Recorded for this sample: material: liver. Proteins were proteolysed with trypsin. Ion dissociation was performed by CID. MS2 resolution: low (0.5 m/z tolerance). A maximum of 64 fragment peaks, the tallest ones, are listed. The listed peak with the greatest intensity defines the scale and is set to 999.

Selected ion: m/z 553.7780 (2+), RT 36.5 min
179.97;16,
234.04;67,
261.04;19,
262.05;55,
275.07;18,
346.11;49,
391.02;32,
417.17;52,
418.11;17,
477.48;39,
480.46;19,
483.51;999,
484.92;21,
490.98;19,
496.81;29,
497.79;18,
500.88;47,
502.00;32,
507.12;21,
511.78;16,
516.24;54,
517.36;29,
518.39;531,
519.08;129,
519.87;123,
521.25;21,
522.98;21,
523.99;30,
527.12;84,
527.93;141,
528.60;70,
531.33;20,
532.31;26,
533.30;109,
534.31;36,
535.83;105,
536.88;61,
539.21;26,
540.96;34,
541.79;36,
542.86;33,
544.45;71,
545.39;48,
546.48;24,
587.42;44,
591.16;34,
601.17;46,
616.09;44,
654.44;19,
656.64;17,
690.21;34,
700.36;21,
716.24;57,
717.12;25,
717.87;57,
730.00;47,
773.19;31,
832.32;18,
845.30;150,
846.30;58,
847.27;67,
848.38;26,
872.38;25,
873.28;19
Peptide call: [+57.0215]-GFEEAVAAGAK, probability 85%
Molecular formula: C48H75N13O17; Calculated mass: 1105.5404 Da; Intensity explained: 17%; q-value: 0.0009; Order taken from the database: G1-F2, E4-A5, G9-K11
Peak labels: 234.04 (a2); 262.05 (b2); 275.07 (y3); 346.11 (y4); 391.02 (b3); 417.17 (y5); 418.11 (y5+i); 516.24 (y6); 591.16 (b5); 690.21 (b6); 716.24 (y8); 717.12 (y8+i); 832.32 (b8); 845.30 (y9); 846.30 (y9+i)